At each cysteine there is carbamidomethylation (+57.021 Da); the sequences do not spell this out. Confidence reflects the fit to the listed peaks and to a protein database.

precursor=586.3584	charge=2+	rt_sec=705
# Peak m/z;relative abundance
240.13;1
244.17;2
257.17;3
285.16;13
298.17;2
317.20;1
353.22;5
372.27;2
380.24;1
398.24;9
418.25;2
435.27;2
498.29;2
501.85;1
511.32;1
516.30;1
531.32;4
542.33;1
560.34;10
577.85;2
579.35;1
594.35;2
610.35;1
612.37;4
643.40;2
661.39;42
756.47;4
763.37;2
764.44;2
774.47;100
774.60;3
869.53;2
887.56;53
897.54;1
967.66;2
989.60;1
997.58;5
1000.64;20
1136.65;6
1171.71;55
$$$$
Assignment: GNLIITTSKPK (high)
PTMs: none; Formula: C52H94N14O16; Mass error: +4.3 ppm; Matched intensity: 86%; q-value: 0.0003; Observed mass: 1170.702 Da; Order not fixed by the main ion series: G1-N2, T7-S8, P10-K11
Peak identities: 244.17 is y2 +PK, 372.27 is y3 +K, 560.34 is y5 +TS, 661.39 is y6 +T, 774.47 is y7 +I, 887.56 is y8 +I, 1000.64 is y9 +L, 285.16 is b3 +GNL, 398.24 is b4 +I, 511.32 is b5 +I, 612.37 is b6 +T, 542.33 is y5-H2O, 756.47 is y7-H2O, 435.27 is y8-H2O²⁺, 577.85 is parent-NH3²⁺, 1171.71 is parent

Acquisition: The sample analysed here came from Phytophthora nicotianae. Experimental condition: material: zoospore cell body membrane fraction; time: zoospore stage; medium: V8 liquid medium, then 2% water agar for 7 days, zoospores released in water; extract: membrane-enriched (Mem-PER), SDS-PAGE gel band in-gel tryptic digest. Protease: trypsin. MS/MS acquired on timsTOF Pro.